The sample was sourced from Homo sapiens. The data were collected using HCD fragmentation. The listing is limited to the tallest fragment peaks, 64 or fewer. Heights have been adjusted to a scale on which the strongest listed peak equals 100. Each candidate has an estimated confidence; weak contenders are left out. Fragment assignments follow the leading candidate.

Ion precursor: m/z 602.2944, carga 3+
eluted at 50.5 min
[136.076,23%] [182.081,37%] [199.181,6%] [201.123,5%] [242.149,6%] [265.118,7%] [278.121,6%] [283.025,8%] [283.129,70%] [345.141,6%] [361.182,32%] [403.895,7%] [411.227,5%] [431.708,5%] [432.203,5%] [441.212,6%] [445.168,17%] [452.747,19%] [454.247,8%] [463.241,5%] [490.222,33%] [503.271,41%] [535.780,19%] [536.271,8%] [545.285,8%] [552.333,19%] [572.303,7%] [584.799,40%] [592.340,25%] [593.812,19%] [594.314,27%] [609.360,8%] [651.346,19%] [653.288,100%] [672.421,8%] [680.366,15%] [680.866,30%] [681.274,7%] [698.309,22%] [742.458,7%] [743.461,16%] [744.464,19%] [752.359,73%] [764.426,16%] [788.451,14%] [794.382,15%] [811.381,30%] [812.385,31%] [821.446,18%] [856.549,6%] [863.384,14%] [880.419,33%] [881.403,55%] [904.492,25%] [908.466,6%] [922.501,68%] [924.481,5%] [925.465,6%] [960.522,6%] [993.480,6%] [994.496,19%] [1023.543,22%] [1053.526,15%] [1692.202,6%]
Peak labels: 361.182 y3 | 490.222 y4 | 653.288 y5 | 752.359 y6 | 881.403 y7 | 441.212 y7²⁺ | 994.496 y8 | 680.866 y12²⁺ | 445.168 b4 | 698.309 b7 | 811.381 b8 | 924.481 b9 | 1053.526 b10 | 863.384 y7-H2O | 432.203 y7-H2O²⁺ | 545.285 y9-H2O²⁺ | 681.274 b7-NH3 | 794.382 b8-NH3 | 609.360 int PGVLIQ[+0.9840] | 136.076 Y immonium | 812.385 b8 M+1
Candidate sequences:
#1 SDNQPGVLIQ[+0.9840]VYEGER: confident
Molecular formula: C77H121N21O29 | Precursor error: -1.4 ppm | Intensity explained: 43% | Cleavages seen: 8 of 15 | Order not fixed by the main ion series: S1-Q4, P5-V7, G14-R16